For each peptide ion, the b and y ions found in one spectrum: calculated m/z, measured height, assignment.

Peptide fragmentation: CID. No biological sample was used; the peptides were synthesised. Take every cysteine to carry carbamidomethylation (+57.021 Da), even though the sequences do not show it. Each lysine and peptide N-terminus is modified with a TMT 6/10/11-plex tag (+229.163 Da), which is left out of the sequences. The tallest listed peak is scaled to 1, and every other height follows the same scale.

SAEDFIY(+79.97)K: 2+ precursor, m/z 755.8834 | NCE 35
632.309; 1.000 [b4]
879.458; 0.930 [y4]
517.282; 0.190 [b3]
619.305; 0.170 [y2]
994.485; 0.170 [y5]
732.389; 0.150 [y3]
892.461; 0.130 [b6]
779.377; 0.110 [b5]
376.276; 0.090 [y1]
1194.565; 0.080 [y7]
388.239; 0.070 [b2]
317.202; 0.050 [b1]
1135.491; 0.050 [b7]
1123.527; 0.020 [y6]

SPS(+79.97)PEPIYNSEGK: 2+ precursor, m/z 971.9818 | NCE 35
1362.710; 1.000 [y10]
1136.615; 0.570 [y8]
807.349; 0.200 [b5]
317.202; 0.170 [b1]
926.478; 0.170 [y6]
813.884; 0.160 [y12^2+]
1529.709; 0.160 [y11]
649.372; 0.150 [y4]
1626.761; 0.140 [y12]
433.297; 0.120 [y2]
763.415; 0.120 [y5]
568.811; 0.110 [y8^2+]
765.358; 0.090 [y11^2+]
376.276; 0.070 [y1]
414.255; 0.050 [b2]
581.253; 0.050 [b3]
562.340; 0.040 [y3]
681.859; 0.040 [y10^2+]
1017.486; 0.040 [b7]
1180.549; 0.030 [b8]
1510.666; 0.030 [b11]
678.306; 0.020 [b4]
1039.562; 0.020 [y7]
1265.657; 0.020 [y9]
1294.592; 0.020 [b9]
1567.688; 0.020 [b12]

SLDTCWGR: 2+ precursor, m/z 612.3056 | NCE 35
679.298; 1.000 [y5]
545.313; 0.980 [b3]
806.392; 0.180 [b5]
1049.492; 0.080 [b7]
317.202; 0.070 [b1]
794.325; 0.070 [y6]
430.286; 0.060 [b2]
907.409; 0.060 [y7]
992.471; 0.060 [b6]
646.361; 0.050 [b4]
418.220; 0.030 [y3]
289.629; 0.020 [y4^2+]
578.250; 0.020 [y4]
175.119; 0.010 [y1]

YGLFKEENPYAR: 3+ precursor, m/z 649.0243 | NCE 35
720.400; 1.000 [b8^2+]
598.858; 0.460 [b6^2+]
663.379; 0.460 [b7^2+]
620.315; 0.450 [y5]
885.977; 0.450 [b11^2+]
776.920; 0.360 [y11^2+]
534.336; 0.300 [b5^2+]
749.358; 0.260 [y6]
691.867; 0.210 [y9^2+]
506.272; 0.200 [y4]
563.339; 0.170 [b3]
618.333; 0.150 [y8^2+]
393.234; 0.110 [b1]
768.927; 0.100 [b9^2+]
850.458; 0.100 [b10^2+]
878.400; 0.100 [y7]
450.255; 0.070 [b2]
710.407; 0.070 [b4]
748.409; 0.040 [y10^2+]
375.182; 0.020 [y6^2+]
246.156; 0.010 [y2]
409.219; 0.010 [y3]

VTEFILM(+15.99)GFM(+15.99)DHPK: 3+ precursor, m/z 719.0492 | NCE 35
473.328; 1.000 [y2]
841.910; 0.375 [b12^2+]
376.276; 0.250 [y1]
706.397; 0.250 [b4]
819.481; 0.250 [b5]
932.565; 0.250 [b6]
305.697; 0.125 [y3^2+]
610.387; 0.125 [y3]
668.833; 0.125 [y9^2+]
913.955; 0.125 [y13^2+]

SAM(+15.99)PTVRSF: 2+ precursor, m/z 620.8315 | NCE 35
462.734; 1.000 [y8^2+]
494.776; 0.780 [b7^2+]
706.388; 0.570 [y6]
535.275; 0.430 [b3]
538.292; 0.360 [b8^2+]
388.239; 0.280 [b2]
832.444; 0.230 [b6]
317.202; 0.220 [b1]
924.461; 0.150 [y8]
853.424; 0.140 [y7]
508.288; 0.110 [y4]
253.118; 0.100 [y2]
733.375; 0.100 [b5]
409.219; 0.070 [y3]
427.215; 0.020 [y7^2+]
254.648; 0.010 [y4^2+]
353.698; 0.010 [y6^2+]
609.336; 0.010 [y5]

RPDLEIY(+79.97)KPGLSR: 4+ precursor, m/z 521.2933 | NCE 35
299.679; 1.000 [b3^2+]
742.907; 0.580 [y10^2+]
420.742; 0.370 [b5^2+]
621.844; 0.320 [y8^2+]
607.674; 0.240 [b11^3+]
598.351; 0.160 [b3]
636.685; 0.150 [b12^3+]
565.302; 0.140 [y7^2+]
529.309; 0.120 [y5]
443.787; 0.100 [y6^2+]
477.285; 0.100 [b6^2+]
569.979; 0.080 [b10^3+]
356.221; 0.070 [b4^2+]
262.151; 0.050 [y2]
175.119; 0.040 [y1]
386.271; 0.040 [b1]
495.607; 0.040 [y10^3+]
375.235; 0.030 [y3]
414.898; 0.030 [y8^3+]
483.324; 0.030 [b2]
566.301; 0.030 [y12^3+]
686.365; 0.030 [y9^2+]
432.257; 0.020 [y4]
777.428; 0.020 [b8^2+]
840.478; 0.020 [b5]
848.947; 0.020 [y12^2+]
193.639; 0.010 [b1^2+]
242.166; 0.010 [b2^2+]
265.158; 0.010 [y5^2+]
457.913; 0.010 [y9^3+]
550.972; 0.010 [b9^3+]

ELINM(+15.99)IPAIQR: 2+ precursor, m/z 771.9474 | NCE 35
584.352; 1.000 [y5]
585.381; 0.750 [b3]
959.543; 0.750 [b6]
359.213; 0.500 [b1]
472.297; 0.500 [b2]
958.514; 0.500 [y8]
697.436; 0.250 [y6]
699.424; 0.250 [b4]
846.459; 0.250 [b5]
1071.598; 0.250 [y9]
1184.682; 0.250 [y10]
1368.776; 0.250 [b10]

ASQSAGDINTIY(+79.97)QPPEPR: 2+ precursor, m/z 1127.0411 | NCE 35
846.415; 1.000 [b7]
595.320; 0.910 [y5]
1407.667; 0.580 [y11]
1658.762; 0.560 [b13]
966.408; 0.300 [y7]
1079.492; 0.290 [y8]
959.500; 0.220 [b8]
1981.911; 0.210 [b16]
1073.542; 0.200 [b9]
1287.674; 0.190 [b11]
1294.583; 0.180 [y10]
1579.715; 0.180 [y13]
674.367; 0.120 [b5]
603.330; 0.110 [b4]
1180.540; 0.110 [y9]
1530.704; 0.110 [b12]
516.298; 0.100 [b3]
723.378; 0.100 [y6]
1174.590; 0.100 [b10]
1737.784; 0.070 [y15]
731.389; 0.060 [b6]
498.267; 0.050 [y4]
1522.694; 0.050 [y12]
1650.752; 0.050 [y14]
388.239; 0.030 [b2]
976.941; 0.030 [y17^2+]
1952.875; 0.030 [y17]
1755.815; 0.020 [b14]
869.396; 0.010 [y15^2+]

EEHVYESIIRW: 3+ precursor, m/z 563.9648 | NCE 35
625.314; 1.000 [b3]
313.161; 0.810 [b3^2+]
966.504; 0.720 [y7]
362.695; 0.660 [b4^2+]
803.441; 0.560 [y6]
674.398; 0.540 [y5]
508.748; 0.390 [b6^2+]
444.227; 0.320 [b5^2+]
474.282; 0.280 [y3]
488.255; 0.240 [b2]
724.383; 0.230 [b4]
552.264; 0.200 [b7^2+]
743.399; 0.170 [b10^2+]
587.366; 0.130 [y4]
359.213; 0.120 [b1]
361.198; 0.090 [y2]
666.341; 0.090 [y10^2+]
1065.573; 0.050 [y8]
533.290; 0.040 [y8^2+]
665.348; 0.040 [b9^2+]
483.756; 0.030 [y7^2+]
205.097; 0.020 [y1]
601.819; 0.020 [y9^2+]
294.187; 0.010 [y4^2+]
608.806; 0.010 [b8^2+]

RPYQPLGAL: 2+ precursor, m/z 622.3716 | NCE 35
521.306; 1.000 [b7^2+]
556.824; 0.840 [b8^2+]
492.795; 0.620 [b6^2+]
774.446; 0.400 [b4]
436.253; 0.310 [b5^2+]
470.297; 0.260 [y5]
386.271; 0.150 [b1]
387.727; 0.130 [b4^2+]
984.583; 0.100 [b6]
1041.604; 0.080 [b7]
858.472; 0.070 [y8]
646.387; 0.060 [b3]
1112.641; 0.030 [b8]
203.139; 0.020 [y2]
598.356; 0.020 [y6]
260.160; 0.010 [y3]

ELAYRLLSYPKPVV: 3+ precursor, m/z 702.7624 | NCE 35
975.582; 1.000 [b6]
669.885; 0.990 [b9^2+]
768.518; 0.420 [y5]
874.537; 0.290 [y13^2+]
817.995; 0.260 [y12^2+]
543.334; 0.150 [b3]
431.753; 0.130 [b5^2+]
671.465; 0.130 [y4]
897.040; 0.130 [b11^2+]
931.581; 0.100 [y6]
359.213; 0.090 [b1]
472.297; 0.090 [b2]
544.837; 0.080 [b7^2+]
782.477; 0.080 [y11^2+]
1018.613; 0.080 [y7]
1338.762; 0.070 [b9]
588.353; 0.060 [b8^2+]
718.411; 0.060 [b10^2+]
706.397; 0.050 [b4]
314.207; 0.040 [y3]
1131.698; 0.040 [y8]
1244.782; 0.040 [y9]
384.763; 0.030 [y5^2+]
466.294; 0.030 [y6^2+]
488.295; 0.030 [b6^2+]
1088.667; 0.030 [b7]
1175.699; 0.030 [b8]
566.352; 0.020 [y8^2+]
862.498; 0.020 [b5]